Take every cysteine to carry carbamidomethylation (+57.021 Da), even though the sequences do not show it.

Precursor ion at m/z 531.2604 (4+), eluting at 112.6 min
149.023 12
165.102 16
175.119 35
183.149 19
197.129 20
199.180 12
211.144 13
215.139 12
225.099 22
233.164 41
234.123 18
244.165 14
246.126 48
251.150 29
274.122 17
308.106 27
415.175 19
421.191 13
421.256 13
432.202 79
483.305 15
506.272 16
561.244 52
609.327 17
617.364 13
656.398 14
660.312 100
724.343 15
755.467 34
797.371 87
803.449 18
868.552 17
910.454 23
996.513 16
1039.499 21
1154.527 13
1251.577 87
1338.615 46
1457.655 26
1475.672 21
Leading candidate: LFCILHSPDELHVEPCR
Estimated confidence: 99%
Could also be: -
Modifications: only the fixed ones
Formula: C93H144N26O27S2
Calculated mass: 2121.0136 Da
Mass error: -0.5 ppm
Share of listed intensity explained: 71%
Organism: Schistosoma mansoni
Precursor neutral mass: 2121.012 Da
Order not fixed by the main ion series: L1-C3, P15-C16
Explained peaks: 175.119 = y1; 432.202 = y3; 561.244 = y4; 660.312 = y5; 797.371 = y6; 910.454 = y7; 1039.499 = y8; 1154.527 = y9; 1251.577 = y10; 1338.615 = y11; 1475.672 = y12; 421.191 = b3; 415.175 = y3-NH3; 1457.655 = y12-H2O; 233.164 = a2; 225.099 = HS internal; 246.126 = CI-CO internal; 251.150 = LH internal; 274.122 = CI internal; 308.106 = FC internal

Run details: The biological source of the sample is Schistosoma mansoni. Sample details: material: male head; time: adult, 45 days after mouse infection; sex: male. Enzyme: trypsin.